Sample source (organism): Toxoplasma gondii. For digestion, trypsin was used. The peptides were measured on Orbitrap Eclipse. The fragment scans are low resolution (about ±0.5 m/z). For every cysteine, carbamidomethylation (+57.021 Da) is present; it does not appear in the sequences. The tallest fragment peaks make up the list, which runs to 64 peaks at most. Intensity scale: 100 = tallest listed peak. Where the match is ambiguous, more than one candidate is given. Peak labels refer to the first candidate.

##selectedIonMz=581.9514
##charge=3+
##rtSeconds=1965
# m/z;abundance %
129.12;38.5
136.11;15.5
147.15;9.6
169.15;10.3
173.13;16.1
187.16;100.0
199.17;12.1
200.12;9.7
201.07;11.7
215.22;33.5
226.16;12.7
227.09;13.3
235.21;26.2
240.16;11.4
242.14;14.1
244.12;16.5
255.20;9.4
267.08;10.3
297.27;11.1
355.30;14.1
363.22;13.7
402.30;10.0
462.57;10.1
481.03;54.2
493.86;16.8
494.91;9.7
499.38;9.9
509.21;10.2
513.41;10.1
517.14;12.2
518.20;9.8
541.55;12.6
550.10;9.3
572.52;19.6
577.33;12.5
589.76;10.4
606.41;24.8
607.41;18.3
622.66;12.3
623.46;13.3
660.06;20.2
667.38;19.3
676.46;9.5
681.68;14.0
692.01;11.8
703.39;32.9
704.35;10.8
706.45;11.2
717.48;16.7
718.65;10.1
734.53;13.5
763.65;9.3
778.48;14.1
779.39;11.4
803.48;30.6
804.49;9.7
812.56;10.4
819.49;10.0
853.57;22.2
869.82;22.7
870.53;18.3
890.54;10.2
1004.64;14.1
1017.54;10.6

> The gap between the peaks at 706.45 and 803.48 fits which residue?
A difference of 97.03 is observed; it matches proline (P), residue mass 97.05.

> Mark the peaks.
129.12 (y1-H2O); 147.15 (y1); 173.13 (a2 or b4²⁺); 201.07 (b2); 240.16 (b3-H2O); 242.14 (y2-H2O); 513.41 (b6); 577.33 (y5); 706.45 (y6); 803.48 (y7); 804.49 (y7 13C); 890.54 (y8); 1004.64 (y9)

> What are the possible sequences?
AEGSPAQVNSPETSELK (secure)

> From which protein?
Uncharacterized protein (TGME49_297160, S8F8A4), residues 149 to 165.

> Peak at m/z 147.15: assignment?
The m/z 147.15 peak is y1, meaning the last residue (K), charge 1+.

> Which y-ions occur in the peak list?
y1, y5, y6, y7, y8 and y9.